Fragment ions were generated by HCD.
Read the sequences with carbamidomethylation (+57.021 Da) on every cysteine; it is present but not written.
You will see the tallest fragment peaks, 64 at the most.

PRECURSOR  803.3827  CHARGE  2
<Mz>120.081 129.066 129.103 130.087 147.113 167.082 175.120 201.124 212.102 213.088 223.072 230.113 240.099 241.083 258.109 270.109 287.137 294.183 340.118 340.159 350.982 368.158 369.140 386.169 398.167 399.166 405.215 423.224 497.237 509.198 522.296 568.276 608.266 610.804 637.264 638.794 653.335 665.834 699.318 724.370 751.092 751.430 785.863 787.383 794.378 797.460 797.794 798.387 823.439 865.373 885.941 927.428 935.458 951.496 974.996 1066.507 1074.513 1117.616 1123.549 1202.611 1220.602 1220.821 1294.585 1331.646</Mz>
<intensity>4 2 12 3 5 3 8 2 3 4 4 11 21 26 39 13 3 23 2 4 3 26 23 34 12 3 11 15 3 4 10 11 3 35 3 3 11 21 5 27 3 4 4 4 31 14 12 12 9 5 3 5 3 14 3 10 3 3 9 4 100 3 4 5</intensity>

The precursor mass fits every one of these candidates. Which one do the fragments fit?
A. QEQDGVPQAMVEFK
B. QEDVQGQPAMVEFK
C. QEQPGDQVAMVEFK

C.

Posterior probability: 99%
Fragment ions: 120.081 is immonium F, 129.103 is y1-H2O, 130.087 is y1-NH3, 147.113 is y1, 230.113 is a2, 240.099 is b2-H2O, 241.083 is b2-NH3, 258.109 is b2, 270.109 is internal PGD, 294.183 is y2, 368.158 is b3-H2O, 369.140 is b3-NH3, 386.169 is b3, 398.167 is internal QPGD, 405.215 is y3-H2O, 423.224 is y3, 497.237 is internal PGDQV, 522.296 is y4, 568.276 is internal PGDQVA, 610.804 is y11²⁺, 637.264 is b6-H2O, 653.335 is y5, 665.834 is y12-H2O²⁺, 724.370 is y6, 794.378 is precursor-H2O²⁺, 823.439 is y7, 865.373 is b8-NH3, 951.496 is y8, 1123.549 is y10, 1220.602 is y11, 1294.585 is b12-H2O